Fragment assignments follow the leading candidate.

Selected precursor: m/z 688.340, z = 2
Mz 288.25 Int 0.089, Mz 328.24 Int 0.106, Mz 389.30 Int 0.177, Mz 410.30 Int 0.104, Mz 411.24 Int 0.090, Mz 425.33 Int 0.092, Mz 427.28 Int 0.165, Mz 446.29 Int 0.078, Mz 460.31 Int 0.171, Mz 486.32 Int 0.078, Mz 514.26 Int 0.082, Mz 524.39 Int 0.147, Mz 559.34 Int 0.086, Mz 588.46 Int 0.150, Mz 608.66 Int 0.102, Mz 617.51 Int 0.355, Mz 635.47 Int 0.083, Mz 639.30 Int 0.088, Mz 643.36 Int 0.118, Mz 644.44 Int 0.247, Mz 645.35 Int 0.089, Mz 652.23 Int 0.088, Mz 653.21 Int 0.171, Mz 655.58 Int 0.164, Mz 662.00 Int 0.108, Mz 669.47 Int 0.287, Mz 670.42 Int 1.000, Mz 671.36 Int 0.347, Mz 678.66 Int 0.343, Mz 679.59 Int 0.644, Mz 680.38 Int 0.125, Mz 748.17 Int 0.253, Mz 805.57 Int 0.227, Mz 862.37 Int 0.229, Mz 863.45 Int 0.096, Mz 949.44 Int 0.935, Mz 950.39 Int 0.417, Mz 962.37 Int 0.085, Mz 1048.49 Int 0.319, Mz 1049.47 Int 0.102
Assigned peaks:
288.25: y_2
328.24: b_4
389.30: y_3
410.30: b_5-NH3
427.28: b_5
460.31: y_4
486.32: a_6
514.26: b_6
588.46: y_5
617.51: y_11++
679.59: precursor-H2O++
862.37: y_7
863.45: y_7 isotope
949.44: y_8
950.39: y_8 isotope
1048.49: y_9
1049.47: y_9 isotope
Best candidate: AAGQVSNC(+57.02)QATLR
P(correct): 99%
Lower-ranked matches: n/a
Formula: C54H94N20O20S; Calculated mass: 1374.6674 Da; Backbone bonds with an ion: 8 of 12; Precursor neutral mass: 1374.665 Da

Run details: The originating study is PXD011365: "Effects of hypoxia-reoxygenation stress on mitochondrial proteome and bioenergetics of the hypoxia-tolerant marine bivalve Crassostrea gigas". Species: Magallana gigas. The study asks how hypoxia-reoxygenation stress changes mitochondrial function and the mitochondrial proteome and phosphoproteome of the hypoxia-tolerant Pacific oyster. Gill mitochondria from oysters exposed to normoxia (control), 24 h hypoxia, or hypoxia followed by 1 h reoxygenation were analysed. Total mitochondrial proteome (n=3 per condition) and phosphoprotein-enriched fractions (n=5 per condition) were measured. Experimental condition: material: gill mitochondria; extract: phosphoprotein-enriched mitochondrial proteins. Protease: trypsin. MS2 resolution: low (0.5 m/z tolerance).